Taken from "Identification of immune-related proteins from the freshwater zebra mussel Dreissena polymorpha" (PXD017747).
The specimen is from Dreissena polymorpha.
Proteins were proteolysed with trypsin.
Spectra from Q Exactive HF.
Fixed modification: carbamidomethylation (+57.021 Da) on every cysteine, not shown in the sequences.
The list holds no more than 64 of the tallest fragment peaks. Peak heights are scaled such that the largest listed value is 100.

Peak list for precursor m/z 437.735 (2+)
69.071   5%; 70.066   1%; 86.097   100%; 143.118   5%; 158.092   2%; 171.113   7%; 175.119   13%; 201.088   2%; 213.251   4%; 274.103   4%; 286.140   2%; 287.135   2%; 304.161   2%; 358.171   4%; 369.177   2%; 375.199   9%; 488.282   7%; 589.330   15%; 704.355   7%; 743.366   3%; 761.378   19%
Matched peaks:
* 175.119 = y1
* 304.161 = y2
* 375.199 = y3
* 488.282 = y4
* 589.330 = y5
* 704.355 = y6
* 761.378 = y7
* 171.113 = b2
* 286.140 = b3
* 158.092 = y1-NH3
* 287.135 = y2-NH3
* 358.171 = y3-NH3
* 743.366 = y7-H2O
* 369.177 = b4-H2O
* 143.118 = a2
* 201.088 = internal AE
* 274.103 = internal GDT
* 86.097 = immonium L/I
Peptide call: IGDTIAER [confident]
Mods: none
Molecular formula: C36H63N11O14
Protein match: C3/C5 convertase (DPMN_149684, A0A9D4J5J2)
Protein positions: 375-382
Protein's organism: Dreissena polymorpha